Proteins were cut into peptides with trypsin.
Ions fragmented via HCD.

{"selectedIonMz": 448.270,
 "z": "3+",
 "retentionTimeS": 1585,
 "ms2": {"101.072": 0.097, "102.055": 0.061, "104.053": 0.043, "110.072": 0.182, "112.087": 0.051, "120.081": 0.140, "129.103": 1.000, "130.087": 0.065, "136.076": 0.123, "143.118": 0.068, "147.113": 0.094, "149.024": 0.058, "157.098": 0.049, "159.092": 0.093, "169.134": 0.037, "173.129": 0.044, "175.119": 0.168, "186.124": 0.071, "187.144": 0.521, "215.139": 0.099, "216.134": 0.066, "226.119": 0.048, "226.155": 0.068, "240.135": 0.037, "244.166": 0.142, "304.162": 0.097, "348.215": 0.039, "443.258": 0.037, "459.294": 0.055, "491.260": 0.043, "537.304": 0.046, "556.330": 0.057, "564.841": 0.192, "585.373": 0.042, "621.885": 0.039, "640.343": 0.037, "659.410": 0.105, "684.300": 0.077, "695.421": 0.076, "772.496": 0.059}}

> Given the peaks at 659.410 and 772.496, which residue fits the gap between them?
The gap equals 113.086 and corresponds to leucine or isoleucine (L/I), which has a residue mass of 113.084.

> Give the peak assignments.
y1 +K (147.113) | y2 +P (244.166) | y4 +SK (459.294) | y6 +SL (659.410) | y7 +L (772.496) | y10²⁺ +NNK (564.841) | b2 +TL (215.139) | y1-H2O (129.103) | y1-NH3 (130.087) | y2-H2O (226.155) | y10-NH3²⁺ (556.330) | a2 (187.144)

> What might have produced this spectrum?
1) TLNNKLSLSKPK - 0.90